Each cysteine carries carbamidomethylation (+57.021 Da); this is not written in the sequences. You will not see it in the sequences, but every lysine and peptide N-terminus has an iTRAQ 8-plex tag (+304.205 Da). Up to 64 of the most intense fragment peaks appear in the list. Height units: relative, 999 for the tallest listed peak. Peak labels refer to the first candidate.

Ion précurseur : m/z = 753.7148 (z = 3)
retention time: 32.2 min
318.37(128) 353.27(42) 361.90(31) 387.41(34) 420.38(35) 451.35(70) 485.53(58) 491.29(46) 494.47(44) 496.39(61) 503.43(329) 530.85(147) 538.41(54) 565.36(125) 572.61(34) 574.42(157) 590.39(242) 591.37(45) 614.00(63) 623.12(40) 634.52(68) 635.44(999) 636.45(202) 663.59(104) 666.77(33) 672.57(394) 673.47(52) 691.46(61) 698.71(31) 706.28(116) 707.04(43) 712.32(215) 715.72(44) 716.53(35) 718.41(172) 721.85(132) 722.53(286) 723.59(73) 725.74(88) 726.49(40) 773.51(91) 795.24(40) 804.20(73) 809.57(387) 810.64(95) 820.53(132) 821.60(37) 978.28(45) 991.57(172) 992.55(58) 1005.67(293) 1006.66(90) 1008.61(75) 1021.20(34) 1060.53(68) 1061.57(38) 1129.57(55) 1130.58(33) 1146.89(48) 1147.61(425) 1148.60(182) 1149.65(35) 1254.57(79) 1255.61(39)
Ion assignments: none
Sequences that fit: unknown
Precursor neutral mass: 2258.123 Da

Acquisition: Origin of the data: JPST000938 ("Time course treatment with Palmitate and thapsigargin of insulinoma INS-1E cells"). Sample source (organism): Rattus rattus. Sample conditions: material: INS-1E insulinoma cells; strain: INS-1E. The protein sample was treated with trypsin for digestion. For these measurements the instrument was LTQ Orbitrap Velos and fragmentation was done by CID. Fragment masses are of low resolution, good to about 0.5 m/z.